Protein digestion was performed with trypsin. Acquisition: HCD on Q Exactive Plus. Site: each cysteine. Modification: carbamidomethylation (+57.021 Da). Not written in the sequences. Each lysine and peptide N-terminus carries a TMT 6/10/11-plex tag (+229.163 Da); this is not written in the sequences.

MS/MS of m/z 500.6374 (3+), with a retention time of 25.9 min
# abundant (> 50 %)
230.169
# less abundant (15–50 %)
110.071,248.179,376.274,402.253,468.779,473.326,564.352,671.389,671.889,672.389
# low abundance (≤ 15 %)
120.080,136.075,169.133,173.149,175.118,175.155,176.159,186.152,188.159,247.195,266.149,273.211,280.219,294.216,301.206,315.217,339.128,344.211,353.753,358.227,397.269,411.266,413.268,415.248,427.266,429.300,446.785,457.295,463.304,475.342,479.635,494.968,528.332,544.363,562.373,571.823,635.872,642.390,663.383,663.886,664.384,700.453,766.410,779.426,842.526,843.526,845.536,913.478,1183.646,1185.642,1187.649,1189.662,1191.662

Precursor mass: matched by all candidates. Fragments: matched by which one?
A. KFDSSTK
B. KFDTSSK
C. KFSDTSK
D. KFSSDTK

Which one? C, KFSDTSK.

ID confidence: 99%
Peak labels: immonium F 120.080; cleaved tag 230.169; b_1 2+ 294.216; y_1 376.274; b_3 2+ 411.266; y_2 463.304; b_4 2+ 468.779; y_3 564.352; y_5 766.410; y_6 913.478